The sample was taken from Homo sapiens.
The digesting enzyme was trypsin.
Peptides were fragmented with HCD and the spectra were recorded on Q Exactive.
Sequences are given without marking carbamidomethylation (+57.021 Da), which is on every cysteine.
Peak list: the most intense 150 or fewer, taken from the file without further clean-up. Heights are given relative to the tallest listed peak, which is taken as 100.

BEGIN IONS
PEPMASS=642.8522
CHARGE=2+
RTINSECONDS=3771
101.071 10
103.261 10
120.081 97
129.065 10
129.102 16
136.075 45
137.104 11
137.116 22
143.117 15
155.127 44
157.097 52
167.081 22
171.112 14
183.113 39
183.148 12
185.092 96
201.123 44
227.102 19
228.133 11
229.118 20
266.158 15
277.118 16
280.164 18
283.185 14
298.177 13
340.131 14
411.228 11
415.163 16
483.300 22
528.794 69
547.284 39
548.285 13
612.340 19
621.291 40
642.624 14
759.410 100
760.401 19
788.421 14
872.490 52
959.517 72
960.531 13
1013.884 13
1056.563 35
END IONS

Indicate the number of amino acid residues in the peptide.
11 residues long.

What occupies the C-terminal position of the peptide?
Lysine, written K.

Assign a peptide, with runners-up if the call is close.
LDPSIFESLQK[Label:13C(6)15N(2)] (confidence 99%)

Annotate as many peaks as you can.
155.127: y1
283.185: y2
483.300: y4
612.340: y5
759.410: y6
872.490: y7
959.517: y8
1056.563: y9
528.794: y9^2
229.118: b2
137.116: y1-H2O
266.158: y2-NH3
201.123: a2
298.177: a3
157.097: int. PS-CO
167.081: int. PS-H2O
185.092: int. PS
277.118: int. FE
101.071: Imm-Q
120.081: Imm-F

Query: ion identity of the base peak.
That's y6 at m/z 759.410, in other words the last 6 residues (FESLQK), charge 1+.